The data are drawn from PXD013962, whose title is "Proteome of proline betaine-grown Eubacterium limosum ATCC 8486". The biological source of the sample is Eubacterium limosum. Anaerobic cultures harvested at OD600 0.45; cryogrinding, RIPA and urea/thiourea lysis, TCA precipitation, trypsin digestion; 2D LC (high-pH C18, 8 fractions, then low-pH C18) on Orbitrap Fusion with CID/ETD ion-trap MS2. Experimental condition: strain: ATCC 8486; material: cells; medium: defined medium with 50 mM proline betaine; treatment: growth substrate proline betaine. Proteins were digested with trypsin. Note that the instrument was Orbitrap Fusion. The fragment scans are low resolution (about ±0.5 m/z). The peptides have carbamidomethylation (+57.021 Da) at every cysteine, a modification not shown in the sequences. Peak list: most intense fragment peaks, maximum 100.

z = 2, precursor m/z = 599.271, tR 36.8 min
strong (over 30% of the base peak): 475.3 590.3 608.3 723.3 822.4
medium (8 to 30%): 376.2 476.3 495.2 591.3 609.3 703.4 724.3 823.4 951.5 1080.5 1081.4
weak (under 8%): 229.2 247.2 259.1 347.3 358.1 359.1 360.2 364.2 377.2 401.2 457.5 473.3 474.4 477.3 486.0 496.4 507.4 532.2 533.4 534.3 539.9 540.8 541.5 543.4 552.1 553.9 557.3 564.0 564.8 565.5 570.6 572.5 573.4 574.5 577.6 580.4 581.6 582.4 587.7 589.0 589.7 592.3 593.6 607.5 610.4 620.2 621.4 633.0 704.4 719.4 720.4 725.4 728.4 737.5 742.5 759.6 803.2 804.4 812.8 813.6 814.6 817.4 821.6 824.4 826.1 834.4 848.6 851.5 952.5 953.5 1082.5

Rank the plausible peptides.
TDFMLDVEEV, 99%

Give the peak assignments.
229.2: y2-18, 247.2: y2, 358.1: y3-18, 359.1: y3-18 13C, 364.2: b3, 376.2: y3, 377.2: y3 13C, 475.3: y4, 476.3: y4 13C, 495.2: b4, 608.3: b5, 609.3: b5 13C, 703.4: y6, 704.4: y6 13C, 723.3: b6, 724.3: b6 13C, 804.4: b7-18, 822.4: b7, 823.4: b7 13C, 834.4: y7, 951.5: b8, 952.5: b8 13C, 1080.5: b9, 1081.4: b9 13C

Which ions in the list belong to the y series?
y2, y3, y4, y6 and y7.